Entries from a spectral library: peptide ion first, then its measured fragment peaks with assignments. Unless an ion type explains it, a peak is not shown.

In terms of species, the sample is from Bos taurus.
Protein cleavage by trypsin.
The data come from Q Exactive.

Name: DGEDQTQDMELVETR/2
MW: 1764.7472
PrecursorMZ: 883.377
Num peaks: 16
173.055 28 b2
175.118 17 y1
244.092 32 int(DQ)
276.165 78 y2
284.087 27 b3-H2O
302.097 44 b3
405.208 69 y3
417.125 39 b4
504.277 43 y4
617.358 63 y5
746.399 48 y6
877.439 62 y7
992.467 100 y8
1103.504 32 y9-NH3
1120.532 51 y9
1221.572 88 y10
Reliability: high